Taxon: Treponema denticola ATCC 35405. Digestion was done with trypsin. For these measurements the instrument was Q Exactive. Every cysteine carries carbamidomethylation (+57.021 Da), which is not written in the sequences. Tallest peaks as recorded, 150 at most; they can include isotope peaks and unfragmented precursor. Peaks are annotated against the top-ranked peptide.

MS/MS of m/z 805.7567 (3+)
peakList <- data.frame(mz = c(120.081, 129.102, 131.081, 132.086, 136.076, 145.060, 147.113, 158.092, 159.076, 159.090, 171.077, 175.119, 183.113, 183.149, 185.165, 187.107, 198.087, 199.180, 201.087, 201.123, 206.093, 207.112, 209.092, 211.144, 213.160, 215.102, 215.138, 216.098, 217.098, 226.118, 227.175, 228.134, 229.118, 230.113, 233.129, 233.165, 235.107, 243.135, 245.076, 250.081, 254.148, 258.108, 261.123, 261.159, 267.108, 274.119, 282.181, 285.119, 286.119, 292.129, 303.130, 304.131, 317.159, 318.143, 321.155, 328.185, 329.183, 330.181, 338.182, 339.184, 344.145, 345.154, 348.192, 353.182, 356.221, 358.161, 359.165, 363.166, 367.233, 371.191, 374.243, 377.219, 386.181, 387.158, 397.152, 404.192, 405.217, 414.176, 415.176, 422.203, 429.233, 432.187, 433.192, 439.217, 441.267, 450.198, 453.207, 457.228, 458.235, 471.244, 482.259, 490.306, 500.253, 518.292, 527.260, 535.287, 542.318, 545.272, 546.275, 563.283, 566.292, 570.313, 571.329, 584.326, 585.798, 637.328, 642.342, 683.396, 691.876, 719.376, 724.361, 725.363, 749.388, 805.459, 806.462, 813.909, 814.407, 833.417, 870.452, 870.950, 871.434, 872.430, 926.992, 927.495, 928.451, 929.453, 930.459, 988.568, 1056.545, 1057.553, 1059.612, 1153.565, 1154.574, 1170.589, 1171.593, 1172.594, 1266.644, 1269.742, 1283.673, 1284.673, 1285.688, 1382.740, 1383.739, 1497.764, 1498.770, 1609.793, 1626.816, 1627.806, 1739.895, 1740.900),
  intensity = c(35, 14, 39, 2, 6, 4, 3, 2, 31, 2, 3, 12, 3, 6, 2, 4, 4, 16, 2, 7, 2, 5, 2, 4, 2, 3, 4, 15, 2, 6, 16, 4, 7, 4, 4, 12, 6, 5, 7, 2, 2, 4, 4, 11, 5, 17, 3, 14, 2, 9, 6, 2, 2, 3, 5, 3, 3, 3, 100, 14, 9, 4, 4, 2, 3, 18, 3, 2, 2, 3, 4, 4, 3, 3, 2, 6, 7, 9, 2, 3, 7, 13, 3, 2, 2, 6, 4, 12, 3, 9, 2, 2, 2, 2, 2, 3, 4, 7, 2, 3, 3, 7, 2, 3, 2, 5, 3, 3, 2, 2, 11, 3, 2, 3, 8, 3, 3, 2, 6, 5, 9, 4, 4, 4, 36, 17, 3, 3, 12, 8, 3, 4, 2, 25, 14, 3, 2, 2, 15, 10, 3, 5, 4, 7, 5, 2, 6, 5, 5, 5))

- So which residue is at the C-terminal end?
  Arginine, i.e. R.

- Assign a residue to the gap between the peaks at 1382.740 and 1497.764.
  Observed difference: 115.024. Matching residue: aspartate (D). Residue mass: 115.027.

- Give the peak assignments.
  - y2, 338.182
- a2, 131.081
- y8, 928.451
- immonium F, 120.081
- b2, 159.076
- y10, 1170.589
- LED internal, 358.161
- y8 isotope, 929.453
- GSF-H2O internal, 274.119
- II internal, 227.175
- II-CO internal, 199.180
- y11, 1283.673
- b3, 216.098
- b4-H2O, 285.119
- y2 isotope, 339.184
- y10 isotope, 1171.593
- b5-H2O, 432.187
- LEDV internal, 457.228
- FI-CO internal, 233.165
- y9, 1056.545
- y1, 175.119
- y6, 724.361
- FI internal, 261.159
- y11 isotope, 1284.673
- GSF internal, 292.129
- EDV internal, 344.145
- y7, 871.434
- ILED internal, 471.244
- y9 isotope, 1057.553
- LD-CO internal, 201.123
- b6-H2O, 545.272
- ED internal, 245.076
- y13, 1497.764
- LD internal, 229.118
- SF internal, 235.107
- y15 2+, 870.452
- b4, 303.130
- b5, 450.198
- y14, 1626.816
- immonium Y, 136.076
- y15, 1739.895
- LE internal, 243.135
- SF-CO internal, 207.112
- y12, 1382.740
- y13 isotope, 1498.770
- y14 isotope, 1627.806
- y2-NH3, 321.155
- y5, 637.328
- y15 2+ isotope, 870.950
- y15 isotope, 1740.900
- GS internal, 145.060
- y10-NH3, 1153.565
- y16 2+ isotope, 927.495
- b3-H2O, 198.087
- LE-CO internal, 215.138
- y3, 453.207
- y7 isotope, 872.430
- IN internal, 228.134
- SFI internal, 348.192
- y16 2+, 926.992
- DV-CO internal, 187.107
- FII internal, 374.243
- y12 isotope, 1383.739
- y6 isotope, 725.363
- y8 2nd isotope, 930.459
- y10 2nd isotope, 1172.594
- LED internal isotope, 359.165
- DVI internal, 328.185
- ILE internal, 356.221
- LEDV internal isotope, 458.235
- a5, 422.203
- y4, 566.292
- b6, 563.283
- y14 2+ isotope, 814.407
- DV internal, 215.102
- a6, 535.287
- b5-H2O isotope, 433.192
- y11 2+, 642.342
- SFI-H2O internal, 330.181
- y14 2+, 813.909
- SF-H2O internal, 217.098
- y10-NH3 isotope, 1154.574
- y12 2+, 691.876
- b6-H2O isotope, 546.275
- b4 isotope, 304.131
- VI internal, 213.160
- AGSF internal, 363.166
- a2 isotope, 132.086
- y1-NH3, 158.092
- y11-NH3, 1266.644
- y13 2+, 749.388
- y14-NH3, 1609.793
- y10 2+, 585.798
- VI-CO internal, 185.165

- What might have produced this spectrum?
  {"SAGSFIILEDVINKGFSALDYR": "secure, 99%"}

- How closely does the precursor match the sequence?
  By calculation the m/z is 805.7567, which means an error of 0.0 ppm.

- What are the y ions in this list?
  y1, y2, y3, y4, y5, y6, y7, y8, y9, y10, y11, y12, y13, y14, y15 and y16.

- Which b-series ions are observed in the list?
  b2, b3, b4, b5 and b6.